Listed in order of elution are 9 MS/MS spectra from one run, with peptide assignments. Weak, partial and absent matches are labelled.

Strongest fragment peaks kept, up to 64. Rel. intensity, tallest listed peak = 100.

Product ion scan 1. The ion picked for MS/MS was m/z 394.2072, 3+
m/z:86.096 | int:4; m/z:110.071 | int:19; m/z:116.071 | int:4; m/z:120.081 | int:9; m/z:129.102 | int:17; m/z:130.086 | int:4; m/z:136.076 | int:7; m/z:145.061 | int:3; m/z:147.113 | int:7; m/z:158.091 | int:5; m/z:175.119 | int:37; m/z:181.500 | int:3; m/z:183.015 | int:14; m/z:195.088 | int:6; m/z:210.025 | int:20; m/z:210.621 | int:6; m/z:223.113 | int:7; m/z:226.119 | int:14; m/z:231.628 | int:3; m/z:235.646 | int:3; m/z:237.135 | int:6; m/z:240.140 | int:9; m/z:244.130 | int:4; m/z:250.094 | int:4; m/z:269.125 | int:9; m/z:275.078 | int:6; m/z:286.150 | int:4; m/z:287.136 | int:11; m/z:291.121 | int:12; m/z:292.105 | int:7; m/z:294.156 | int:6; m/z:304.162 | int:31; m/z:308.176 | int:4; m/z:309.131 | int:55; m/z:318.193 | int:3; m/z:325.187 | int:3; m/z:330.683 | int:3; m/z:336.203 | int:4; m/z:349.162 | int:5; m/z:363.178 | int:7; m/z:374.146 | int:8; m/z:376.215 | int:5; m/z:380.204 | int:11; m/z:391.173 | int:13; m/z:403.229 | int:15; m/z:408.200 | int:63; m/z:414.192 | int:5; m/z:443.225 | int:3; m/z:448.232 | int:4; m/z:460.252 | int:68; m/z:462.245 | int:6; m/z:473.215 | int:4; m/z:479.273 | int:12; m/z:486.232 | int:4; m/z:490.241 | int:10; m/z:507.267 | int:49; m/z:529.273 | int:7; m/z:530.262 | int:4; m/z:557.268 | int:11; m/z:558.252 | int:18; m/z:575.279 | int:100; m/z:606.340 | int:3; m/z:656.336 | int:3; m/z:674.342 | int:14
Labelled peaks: immonium H at 110.071 | y1-NH3 at 158.091 | y1 at 175.119 | GH internal at 195.088 | HV internal at 237.135 | y2-H2O at 286.150 | y2-NH3 at 287.136 | b3-H2O at 291.121 | b3-NH3 at 292.105 | GHV internal at 294.156 | y2 at 304.162 | b3 at 309.131 | HVV internal at 336.203 | a4 at 380.204 | b4-NH3 at 391.173 | y3 at 403.229 | b4 at 408.200 | y4-NH3 at 443.225 | y4 at 460.252 | a5 at 479.273 | b5-NH3 at 490.241 | b5 at 507.267 | y5-H2O at 557.268 | y5-NH3 at 558.252 | y5 at 575.279 | b6 at 606.340 | y6-H2O at 656.336 | y6 at 674.342
Potential peptides:
1. NGHVVVN[Deamidated]GVER (confidence 0.99)
Precursor error: +0.1 ppm
Share of listed intensity explained: 72%
Bond coverage: 8 of 10
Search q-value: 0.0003

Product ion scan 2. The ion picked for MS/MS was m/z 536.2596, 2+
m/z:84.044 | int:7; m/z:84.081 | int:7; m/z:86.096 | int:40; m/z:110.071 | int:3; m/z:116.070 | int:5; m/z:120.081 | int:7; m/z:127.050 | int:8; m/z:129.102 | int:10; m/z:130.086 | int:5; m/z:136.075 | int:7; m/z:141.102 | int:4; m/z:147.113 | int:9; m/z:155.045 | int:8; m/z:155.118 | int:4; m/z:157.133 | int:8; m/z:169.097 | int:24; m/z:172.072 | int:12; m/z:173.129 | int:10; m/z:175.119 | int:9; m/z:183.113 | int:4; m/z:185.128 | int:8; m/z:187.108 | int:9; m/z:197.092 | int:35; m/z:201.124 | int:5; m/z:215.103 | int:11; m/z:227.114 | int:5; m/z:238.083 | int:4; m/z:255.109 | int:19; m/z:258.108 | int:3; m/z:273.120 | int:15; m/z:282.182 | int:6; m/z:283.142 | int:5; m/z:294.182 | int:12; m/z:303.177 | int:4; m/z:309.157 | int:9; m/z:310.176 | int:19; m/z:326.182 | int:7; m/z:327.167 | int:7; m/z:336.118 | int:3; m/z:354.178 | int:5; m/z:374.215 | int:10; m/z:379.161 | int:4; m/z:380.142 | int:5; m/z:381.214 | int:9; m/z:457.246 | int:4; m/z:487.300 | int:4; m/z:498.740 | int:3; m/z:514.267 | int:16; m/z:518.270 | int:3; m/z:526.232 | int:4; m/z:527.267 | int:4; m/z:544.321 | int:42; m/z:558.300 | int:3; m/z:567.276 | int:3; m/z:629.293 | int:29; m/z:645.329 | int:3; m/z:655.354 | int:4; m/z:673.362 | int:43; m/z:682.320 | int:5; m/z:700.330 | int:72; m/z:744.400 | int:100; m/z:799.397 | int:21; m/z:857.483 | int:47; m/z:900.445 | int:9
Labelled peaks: immonium K-NH3 at 84.081 | immonium F at 120.081 | y1-H2O at 129.102 | y1-NH3 at 130.086 | immonium Y at 136.075 | y1 at 147.113 | b2-NH3 at 155.045 | b2 at 172.072 | b3-H2O at 255.109 | b3 at 273.120 | y2 at 294.182 | N[Deamidated]GY internal at 336.118 | b4-H2O at 354.178 | y3 at 457.246 | y9-H2O++ at 498.740 | y4 at 514.267 | y5 at 629.293 | y6 at 700.330 | y7 at 799.397 | y8 at 900.445
Potential peptides:
1. GNTVAN[Deamidated]GYFK (confidence 0.99)
Precursor error: +1.3 ppm
Share of listed intensity explained: 33%
Bond coverage: 8 of 9
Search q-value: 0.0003
Protein match: Acyl-activating enzyme 1 (KIW84_025464, A0A9D5BDN2)

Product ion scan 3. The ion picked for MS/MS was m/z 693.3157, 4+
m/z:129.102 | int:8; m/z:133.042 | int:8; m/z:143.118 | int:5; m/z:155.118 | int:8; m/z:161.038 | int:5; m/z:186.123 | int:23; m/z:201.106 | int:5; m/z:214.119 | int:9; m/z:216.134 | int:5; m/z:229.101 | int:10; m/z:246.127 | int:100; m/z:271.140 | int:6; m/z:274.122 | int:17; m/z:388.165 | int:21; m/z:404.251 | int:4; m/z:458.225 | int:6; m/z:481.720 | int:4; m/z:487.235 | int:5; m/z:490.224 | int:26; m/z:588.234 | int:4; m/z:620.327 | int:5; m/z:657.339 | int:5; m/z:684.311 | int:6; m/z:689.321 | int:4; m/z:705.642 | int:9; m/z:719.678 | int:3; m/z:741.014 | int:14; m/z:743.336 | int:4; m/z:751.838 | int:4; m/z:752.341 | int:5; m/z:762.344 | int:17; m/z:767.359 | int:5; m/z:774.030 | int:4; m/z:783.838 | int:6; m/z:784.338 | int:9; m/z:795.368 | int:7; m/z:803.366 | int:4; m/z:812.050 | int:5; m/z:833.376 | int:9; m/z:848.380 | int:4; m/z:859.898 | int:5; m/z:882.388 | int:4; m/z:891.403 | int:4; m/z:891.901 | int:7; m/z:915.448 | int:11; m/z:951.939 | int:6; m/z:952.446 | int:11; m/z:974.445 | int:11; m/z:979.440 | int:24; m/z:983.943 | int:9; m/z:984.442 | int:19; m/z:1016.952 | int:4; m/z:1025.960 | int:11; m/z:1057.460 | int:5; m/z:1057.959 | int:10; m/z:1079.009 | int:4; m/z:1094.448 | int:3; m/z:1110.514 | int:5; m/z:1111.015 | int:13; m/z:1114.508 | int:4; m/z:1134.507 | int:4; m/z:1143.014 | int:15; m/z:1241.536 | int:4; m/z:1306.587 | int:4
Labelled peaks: y1-H2O at 129.102 | a1 at 133.042 | a2 at 246.127 | NVG internal at 271.140 | b2 at 274.122 | b3 at 388.165 | y3 at 404.251 | y8-CH4SO++ at 458.225 | b4 at 487.235 | y8++ at 490.224 | y5 at 620.327 | b6 at 657.339 | y6 at 767.359 | y7 at 882.388 | y8-CH4SO at 915.448 | y8 at 979.440 | y18++ at 1057.460 | y18++ M+1 at 1057.959
Potential peptides:
1. C[Carbamidomethyl]INVGLMGQSKPVEM[Dioxidation]DPDM[Oxidation]SEKEK (confidence 0.25)
2. C[Carbamidomethyl]INVGLM[Dioxidation]GQSKPVEMDPDM[Oxidation]SEKEK (confidence 0.10)
Positional isomers that this scan does not fully resolve.

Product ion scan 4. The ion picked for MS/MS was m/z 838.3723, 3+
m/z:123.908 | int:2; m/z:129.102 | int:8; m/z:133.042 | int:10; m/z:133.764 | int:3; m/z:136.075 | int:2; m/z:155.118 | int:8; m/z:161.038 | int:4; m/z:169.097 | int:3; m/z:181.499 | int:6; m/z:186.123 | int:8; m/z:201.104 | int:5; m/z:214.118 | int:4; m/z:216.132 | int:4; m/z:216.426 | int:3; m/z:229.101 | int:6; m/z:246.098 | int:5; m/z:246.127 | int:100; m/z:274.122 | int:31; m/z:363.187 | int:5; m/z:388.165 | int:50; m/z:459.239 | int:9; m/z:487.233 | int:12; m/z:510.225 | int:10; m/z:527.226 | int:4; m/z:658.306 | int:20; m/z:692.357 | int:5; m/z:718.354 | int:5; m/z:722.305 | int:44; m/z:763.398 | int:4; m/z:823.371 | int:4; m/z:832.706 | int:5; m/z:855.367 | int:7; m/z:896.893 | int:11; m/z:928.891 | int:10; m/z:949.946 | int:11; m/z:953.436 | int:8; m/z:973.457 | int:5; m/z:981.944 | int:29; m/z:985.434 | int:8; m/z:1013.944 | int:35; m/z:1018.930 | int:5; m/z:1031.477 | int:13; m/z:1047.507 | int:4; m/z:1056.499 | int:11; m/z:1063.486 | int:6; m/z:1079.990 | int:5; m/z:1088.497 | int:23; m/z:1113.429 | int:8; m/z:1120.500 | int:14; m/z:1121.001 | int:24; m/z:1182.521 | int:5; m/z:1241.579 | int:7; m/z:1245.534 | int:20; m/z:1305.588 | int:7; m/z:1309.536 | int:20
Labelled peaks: y1-H2O at 129.102 | a1 at 133.042 | NV-CO internal at 186.123 | NV internal at 214.118 | a2 at 246.127 | b2 at 274.122 | y3 at 363.187 | b3 at 388.165 | a4 at 459.239 | b4 at 487.233 | y4 at 510.225 | b5-NH3 at 527.226 | y6-CH4SO at 658.306 | y6 at 722.305 | precursor-NH3+++ at 832.706 | y16-CH4SO++ at 896.893 | y16++ at 928.891 | y17-CH4SO++ at 953.436 | b9 at 973.457 | y18-CH4SO++ at 981.944 | y17++ at 985.434 | y18++ at 1013.944 | y19-CH4SO++ at 1031.477 | y19++ at 1063.486 | y20-CH4SO++ at 1088.497 | y20++ at 1120.500 | y20++ M+1 at 1121.001
Potential peptides:
1. C[Carbamidomethyl]INVGLMGQSKPVEM[Dioxidation]DPDM[Oxidation]SEK (confidence 0.30)
2. C[Carbamidomethyl]INVGLM[Dioxidation]GQSKPVEMDPDM[Oxidation]SEK (confidence 0.05)
Positional isomers that this scan does not fully resolve.

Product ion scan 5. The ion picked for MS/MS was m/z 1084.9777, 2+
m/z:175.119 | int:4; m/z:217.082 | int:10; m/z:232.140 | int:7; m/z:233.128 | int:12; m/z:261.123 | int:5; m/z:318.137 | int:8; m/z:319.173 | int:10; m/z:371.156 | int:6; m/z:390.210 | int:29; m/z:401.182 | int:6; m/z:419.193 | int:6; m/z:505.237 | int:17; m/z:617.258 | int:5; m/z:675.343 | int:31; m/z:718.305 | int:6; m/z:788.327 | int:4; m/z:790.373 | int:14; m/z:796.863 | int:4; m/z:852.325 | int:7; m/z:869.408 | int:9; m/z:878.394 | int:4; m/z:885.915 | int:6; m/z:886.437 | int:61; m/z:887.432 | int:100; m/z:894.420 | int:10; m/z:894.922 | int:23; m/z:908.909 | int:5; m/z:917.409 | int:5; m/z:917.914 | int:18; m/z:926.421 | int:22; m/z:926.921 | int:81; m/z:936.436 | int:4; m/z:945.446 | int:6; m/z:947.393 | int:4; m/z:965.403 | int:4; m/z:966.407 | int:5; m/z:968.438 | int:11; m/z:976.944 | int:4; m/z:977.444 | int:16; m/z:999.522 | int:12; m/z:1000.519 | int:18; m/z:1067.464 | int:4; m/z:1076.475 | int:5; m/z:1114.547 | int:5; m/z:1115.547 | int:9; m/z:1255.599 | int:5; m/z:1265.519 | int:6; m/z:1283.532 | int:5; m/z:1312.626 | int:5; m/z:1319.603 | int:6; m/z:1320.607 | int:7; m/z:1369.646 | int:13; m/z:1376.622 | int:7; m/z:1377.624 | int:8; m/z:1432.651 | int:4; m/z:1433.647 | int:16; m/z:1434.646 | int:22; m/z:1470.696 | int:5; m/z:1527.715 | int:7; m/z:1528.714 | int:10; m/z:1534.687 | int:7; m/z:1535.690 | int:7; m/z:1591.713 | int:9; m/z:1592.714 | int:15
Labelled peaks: y1 at 175.119 | b2 at 217.082 | y2 at 232.140 | PY-CO internal at 233.128 | PY internal at 261.123 | b3 at 318.137 | y3 at 319.173 | y4 at 390.210 | TPYG internal at 419.193 | y5 at 505.237 | b6-H2O at 617.258 | y7 at 675.343 | b7-H2O at 718.305 | y8 at 790.373 | y9-H2O at 869.408 | y9 at 887.432 | y19-CH4SO++ at 894.420 | y19-H2O++ at 917.409 | y19-NH3++ at 917.914 | y19++ at 926.421 | y20-NH3++ at 968.438 | y20++ at 976.944 | y10 at 1000.519 | precursor-NH3++ at 1076.475 | y11 at 1115.547 | y13-CH4SO at 1255.599 | y14-CH4SO at 1312.626 | y13 at 1319.603 | y13 M+1 at 1320.607 | y15-CH4SO at 1369.646 | y14 at 1376.622 | y14 M+1 at 1377.624 | y15 at 1433.647 | y15 M+1 at 1434.646 | y16-CH4SO at 1470.696 | y17-CH4SO at 1527.715 | y17-CH4SO M+1 at 1528.714 | y16 at 1534.687 | y16 M+1 at 1535.690 | y17 at 1591.713 | y17 M+1 at 1592.714
Potential peptides:
1. TDTPYGTGGGM[Oxidation]DLPN[Deamidated]GLDASGR (confidence 0.98)
Precursor error: +3.7 ppm
Share of listed intensity explained: 65%
Bond coverage: 17 of 21
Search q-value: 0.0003
Protein match: Photosystem II 10 kDa polypeptide, chloroplastic (KIW84_010153, A0A9D5BDU1)

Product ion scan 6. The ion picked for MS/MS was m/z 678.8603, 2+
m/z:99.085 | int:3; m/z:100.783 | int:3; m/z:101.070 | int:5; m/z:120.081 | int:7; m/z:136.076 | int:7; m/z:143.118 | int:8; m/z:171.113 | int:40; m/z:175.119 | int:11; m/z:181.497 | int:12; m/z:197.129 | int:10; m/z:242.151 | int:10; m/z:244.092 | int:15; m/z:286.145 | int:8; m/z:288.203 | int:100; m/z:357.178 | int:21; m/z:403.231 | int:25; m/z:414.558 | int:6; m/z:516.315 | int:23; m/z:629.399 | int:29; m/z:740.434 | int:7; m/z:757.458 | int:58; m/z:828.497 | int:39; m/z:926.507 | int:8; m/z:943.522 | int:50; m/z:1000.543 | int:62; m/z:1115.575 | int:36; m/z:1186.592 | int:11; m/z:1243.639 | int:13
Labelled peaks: immonium Q at 101.070 | a2 at 143.118 | b2 at 171.113 | y1 at 175.119 | b3 at 242.151 | GAD internal at 244.092 | y2 at 288.203 | b4 at 357.178 | y3 at 403.231 | y4 at 516.315 | y5 at 629.399 | y6-NH3 at 740.434 | y6 at 757.458 | y7 at 828.497 | y8 at 943.522 | y9 at 1000.543 | y10 at 1115.575 | y12 at 1243.639
Potential peptides:
1. LGADGN[Deamidated]AQLLDIR (confidence 0.99)
Precursor error: +1.1 ppm
Share of listed intensity explained: 88%
Bond coverage: 12 of 12
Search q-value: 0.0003
Protein match: Rhodanese-like domain-containing protein 4 (KIW84_045442, A0A9D5ARR1)

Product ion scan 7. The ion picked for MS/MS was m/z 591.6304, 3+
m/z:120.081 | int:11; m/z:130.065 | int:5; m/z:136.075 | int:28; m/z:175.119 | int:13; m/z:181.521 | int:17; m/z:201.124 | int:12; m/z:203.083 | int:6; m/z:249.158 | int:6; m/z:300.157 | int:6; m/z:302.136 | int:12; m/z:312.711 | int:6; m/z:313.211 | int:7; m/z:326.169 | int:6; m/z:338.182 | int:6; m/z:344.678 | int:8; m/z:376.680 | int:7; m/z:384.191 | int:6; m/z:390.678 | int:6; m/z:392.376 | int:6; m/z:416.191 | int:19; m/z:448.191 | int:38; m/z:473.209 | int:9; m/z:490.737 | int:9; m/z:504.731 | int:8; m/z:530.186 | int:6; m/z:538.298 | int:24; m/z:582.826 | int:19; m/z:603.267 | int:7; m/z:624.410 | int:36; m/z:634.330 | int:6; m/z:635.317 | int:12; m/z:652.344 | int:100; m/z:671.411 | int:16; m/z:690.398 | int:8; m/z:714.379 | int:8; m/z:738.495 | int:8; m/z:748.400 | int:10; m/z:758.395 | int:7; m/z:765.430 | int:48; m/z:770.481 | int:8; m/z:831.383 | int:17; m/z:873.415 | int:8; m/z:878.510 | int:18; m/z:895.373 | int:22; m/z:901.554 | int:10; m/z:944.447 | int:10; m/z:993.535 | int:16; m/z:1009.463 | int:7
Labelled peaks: immonium Y at 136.075 | y1 at 175.119 | SL internal at 201.124 | y2 at 338.182 | b6++ at 390.678 | b7++ at 448.191 | b8++ at 504.731 | y4 at 538.298 | b5-CH4SO at 603.267 | y5-H2O at 634.330 | y5 at 652.344 | y6-NH3 at 748.400 | y6 at 765.430 | y7 at 878.510 | b7 at 895.373 | y8 at 993.535
Potential peptides:
1. M[Oxidation]MKPM[Dioxidation]IDILNSLYR (confidence 0.30)
2. M[Oxidation]M[Dioxidation]KPMIDILNSLYR (confidence 0.30)
3. MM[Oxidation]KPM[Dioxidation]IDILNSLYR (confidence 0.25)
Positional isomers that this scan does not fully resolve.

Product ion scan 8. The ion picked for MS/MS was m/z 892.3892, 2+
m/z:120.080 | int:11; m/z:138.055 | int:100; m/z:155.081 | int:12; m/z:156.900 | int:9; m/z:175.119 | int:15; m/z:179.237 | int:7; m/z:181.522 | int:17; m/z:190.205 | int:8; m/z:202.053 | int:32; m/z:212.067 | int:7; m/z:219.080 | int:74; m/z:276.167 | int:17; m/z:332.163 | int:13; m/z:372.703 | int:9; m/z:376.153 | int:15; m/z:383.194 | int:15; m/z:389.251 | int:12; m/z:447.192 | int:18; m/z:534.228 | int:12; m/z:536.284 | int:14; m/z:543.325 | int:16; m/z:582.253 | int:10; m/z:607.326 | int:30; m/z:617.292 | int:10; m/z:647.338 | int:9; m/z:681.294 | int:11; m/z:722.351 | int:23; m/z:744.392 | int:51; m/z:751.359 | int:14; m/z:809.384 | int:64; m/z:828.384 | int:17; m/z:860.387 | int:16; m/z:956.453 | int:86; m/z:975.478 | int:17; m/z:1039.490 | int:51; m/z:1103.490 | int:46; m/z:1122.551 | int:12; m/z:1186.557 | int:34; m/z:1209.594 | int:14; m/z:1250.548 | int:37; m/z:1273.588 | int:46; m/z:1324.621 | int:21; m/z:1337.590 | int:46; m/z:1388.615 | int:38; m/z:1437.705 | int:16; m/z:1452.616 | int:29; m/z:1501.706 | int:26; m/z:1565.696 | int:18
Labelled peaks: immonium F at 120.080 | b2-CH4SO at 155.081 | y1 at 175.119 | b2 at 219.080 | y2 at 276.167 | b3 at 332.163 | M[Oxidation]LD internal at 376.153 | b4-CH4SO at 383.194 | y3 at 389.251 | b4 at 447.192 | b5 at 534.228 | b6-CH4SO at 617.292 | b6 at 681.294 | precursor-CH4SO++ at 860.387 | y9 at 1103.490 | y10 at 1250.548 | y11 at 1337.590 | y12 at 1452.616 | y13 at 1565.696
Potential peptides:
1. AM[Oxidation]LDSFMFSDAM[Dioxidation]LTR (confidence 0.60)
2. AM[Oxidation]LDSFM[Dioxidation]FSDAMLTR (confidence 0.25)
Positional isomers that this scan does not fully resolve.
Protein match: Inactive ATP-dependent zinc metalloprotease FTSHI 2 (KIW84_058165, A0A9D5APW6)

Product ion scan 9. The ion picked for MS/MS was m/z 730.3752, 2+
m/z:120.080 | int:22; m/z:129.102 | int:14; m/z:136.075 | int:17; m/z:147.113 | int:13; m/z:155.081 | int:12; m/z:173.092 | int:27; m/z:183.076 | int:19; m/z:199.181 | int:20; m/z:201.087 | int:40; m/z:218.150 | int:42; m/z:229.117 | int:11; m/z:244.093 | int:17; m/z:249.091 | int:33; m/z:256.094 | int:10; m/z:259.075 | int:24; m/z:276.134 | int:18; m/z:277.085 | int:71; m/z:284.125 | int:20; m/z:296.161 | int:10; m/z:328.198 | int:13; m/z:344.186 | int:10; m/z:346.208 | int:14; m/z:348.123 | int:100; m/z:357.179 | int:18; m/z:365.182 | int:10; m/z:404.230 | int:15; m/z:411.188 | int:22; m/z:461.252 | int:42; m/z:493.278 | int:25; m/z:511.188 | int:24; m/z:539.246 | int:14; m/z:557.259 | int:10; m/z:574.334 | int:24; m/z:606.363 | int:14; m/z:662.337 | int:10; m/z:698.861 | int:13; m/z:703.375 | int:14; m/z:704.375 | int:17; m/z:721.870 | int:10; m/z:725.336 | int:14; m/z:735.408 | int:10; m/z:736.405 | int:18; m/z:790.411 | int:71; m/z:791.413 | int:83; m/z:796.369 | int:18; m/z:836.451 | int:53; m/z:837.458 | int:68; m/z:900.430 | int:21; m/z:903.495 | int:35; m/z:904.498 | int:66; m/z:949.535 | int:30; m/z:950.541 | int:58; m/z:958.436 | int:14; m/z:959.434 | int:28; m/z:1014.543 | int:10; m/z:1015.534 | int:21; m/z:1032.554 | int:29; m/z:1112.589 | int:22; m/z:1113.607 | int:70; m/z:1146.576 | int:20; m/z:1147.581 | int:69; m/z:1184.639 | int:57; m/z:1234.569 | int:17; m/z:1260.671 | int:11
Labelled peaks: y1-H2O at 129.102 | y1 at 147.113 | a2 at 173.092 | b2-H2O at 183.076 | b2 at 201.087 | y2 at 218.150 | b3-H2O at 296.161 | LDQ internal at 357.179 | y3 at 404.230 | b4-H2O at 411.188 | y4 at 461.252 | b5-H2O at 539.246 | b5 at 557.259 | y5 at 574.334 | y6 at 703.375 | y7 at 790.411 | y8 at 903.495 | y10 at 1146.576
Potential peptides:
1. EALDQLSQ[Deamidated]IGWAK (confidence 0.99)
Precursor error: +0.3 ppm
Share of listed intensity explained: 25%
Bond coverage: 10 of 12
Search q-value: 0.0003
Protein match: Uncharacterized protein (KIW84_071393, A0A9D4VKF0)

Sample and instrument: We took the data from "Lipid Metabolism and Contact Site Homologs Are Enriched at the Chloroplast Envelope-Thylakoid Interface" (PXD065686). Species: Lathyrus oleraceus. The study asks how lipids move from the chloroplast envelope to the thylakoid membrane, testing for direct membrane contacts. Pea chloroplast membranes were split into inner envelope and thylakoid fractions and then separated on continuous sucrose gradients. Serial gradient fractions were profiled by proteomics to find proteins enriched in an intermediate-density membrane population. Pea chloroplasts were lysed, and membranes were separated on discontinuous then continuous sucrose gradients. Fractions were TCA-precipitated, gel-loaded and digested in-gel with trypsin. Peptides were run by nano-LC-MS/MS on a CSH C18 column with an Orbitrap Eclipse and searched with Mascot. Sample details: material: chloroplast membrane fraction; extract: sucrose gradient membrane fraction, in-gel tryptic digest. Protease used: trypsin. Mass spectrometer: Orbitrap Eclipse.